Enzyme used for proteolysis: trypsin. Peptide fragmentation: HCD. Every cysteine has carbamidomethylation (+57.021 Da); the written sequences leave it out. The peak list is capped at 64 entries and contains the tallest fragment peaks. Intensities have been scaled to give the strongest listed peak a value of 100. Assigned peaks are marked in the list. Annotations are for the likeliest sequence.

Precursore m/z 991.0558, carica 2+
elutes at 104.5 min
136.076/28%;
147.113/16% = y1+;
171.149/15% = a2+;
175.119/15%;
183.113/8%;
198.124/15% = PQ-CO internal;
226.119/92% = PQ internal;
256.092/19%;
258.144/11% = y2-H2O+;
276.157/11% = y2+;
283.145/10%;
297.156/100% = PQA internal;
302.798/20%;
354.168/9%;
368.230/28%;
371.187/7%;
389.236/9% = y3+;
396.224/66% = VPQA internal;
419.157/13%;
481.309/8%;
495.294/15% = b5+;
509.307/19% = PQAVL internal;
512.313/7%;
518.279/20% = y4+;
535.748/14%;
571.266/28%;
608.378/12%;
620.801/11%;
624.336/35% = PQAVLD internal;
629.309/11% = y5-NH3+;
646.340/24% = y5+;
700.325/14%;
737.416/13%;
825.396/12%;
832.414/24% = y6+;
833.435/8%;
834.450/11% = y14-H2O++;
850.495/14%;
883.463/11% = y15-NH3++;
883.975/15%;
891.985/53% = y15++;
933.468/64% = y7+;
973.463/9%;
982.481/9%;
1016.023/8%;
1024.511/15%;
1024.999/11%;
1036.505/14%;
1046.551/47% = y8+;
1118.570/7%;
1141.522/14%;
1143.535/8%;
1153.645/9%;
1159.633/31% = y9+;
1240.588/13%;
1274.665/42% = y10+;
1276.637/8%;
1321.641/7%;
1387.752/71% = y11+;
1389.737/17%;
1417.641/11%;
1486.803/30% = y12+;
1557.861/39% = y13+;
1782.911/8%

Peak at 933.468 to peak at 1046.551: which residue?
Gap 113.083: leucine or isoleucine (L/I), residue mass 113.084.

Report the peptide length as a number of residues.
17 residues.

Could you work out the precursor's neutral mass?
It is 1980.097 Da, since (m/z − 1.00728) × 2 gives that value.

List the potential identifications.
VVPQAVLDLLTWQELEK
Reliability: 99%
Could also be: -

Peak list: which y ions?
y1, y2, y3, y4, y5, y6, y7, y8, y9, y10, y11, y12, y13 and y15.